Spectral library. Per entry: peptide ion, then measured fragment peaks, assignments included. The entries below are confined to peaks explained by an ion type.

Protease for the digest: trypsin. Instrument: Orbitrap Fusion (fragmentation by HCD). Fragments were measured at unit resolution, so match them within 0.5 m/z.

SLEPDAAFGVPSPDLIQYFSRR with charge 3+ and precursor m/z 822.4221
136.1 | 11 = Imm-Y
173.1 | 46 = a2
175.0 | 10 = y1
201.1 | 38 = b2
330.2 | 9 = b3
541.9 | 19 = y8(2+)
684.3 | 6 = b7
691.6 | 6 = y11(2+)
712.9 | 22 = y19(3+)
731.4 | 8 = y12-17(2+) or y12-18(2+)
740.0 | 87 = y12(2+)
789.2 | 10 = y13(2+)
818.0 | 100 = y14(2+)
891.6 | 97 = y15(2+)
927.1 | 60 = y16(2+)
962.6 | 47 = y17(2+)
1020.1 | 28 = y18(2+)
1068.7 | 93 = y19(2+)
1082.5 | 17 = y8
1133.1 | 7 = y20(2+)
1461.7 | 6 = y12-17
Estimated probability: 0.99

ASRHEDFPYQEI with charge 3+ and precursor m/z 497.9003
132.1 | 28 = y1
136.0 | 100 = Imm-Y
233.1 | 24 = b6(3+)
243.1 | 33 = y2-18
261.1 | 17 = y2
348.5 | 16 = b6(2+)
389.2 | 17 = y3
422.3 | 55 = b7(2+)
470.8 | 82 = b8(2+)
552.3 | 22 = y4 or b9(2+)
616.3 | 15 = b10(2+)
696.2 | 34 = b6
825.3 | 11 = b7-18
843.3 | 52 = b7
844.3 | 20 = b7 isotope
940.4 | 2 = b8
1103.4 | 18 = b9
1104.5 | 7 = b9 isotope
Estimated probability: 0.99

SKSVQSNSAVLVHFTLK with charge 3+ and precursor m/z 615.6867
129.1 | 39 = y1-18
147.0 | 38 = y1
216.2 | 18 = b2
260.0 | 15 = y2
286.1 | 87 = b3-17
361.2 | 23 = y3
385.1 | 33 = b4-17
429.5 | 14 = y7(2+)
508.3 | 33 = y4
509.2 | 14 = y4 isotope
557.7 | 21 = y10(2+)
645.3 | 95 = y5
646.4 | 23 = y5 isotope
658.4 | 65 = y12(2+)
713.5 | 88 = y13-18(2+)
722.4 | 51 = y13(2+)
744.3 | 57 = y6
772.0 | 31 = y14(2+)
801.4 | 10 = b8-17
815.5 | 46 = y15(2+)
857.4 | 100 = y7
858.4 | 34 = y7 isotope
956.5 | 57 = y8
957.5 | 33 = y8 isotope
1027.5 | 41 = y9
1028.4 | 16 = y9 isotope
1114.6 | 33 = y10
1115.7 | 15 = y10 isotope
1228.6 | 32 = y11
1229.7 | 15 = y11 isotope
1298.7 | 10 = y12-17
1315.7 | 53 = y12
1316.7 | 27 = y12 isotope
1426.8 | 7 = y13-17
1443.8 | 5 = y13
Estimated probability: 0.90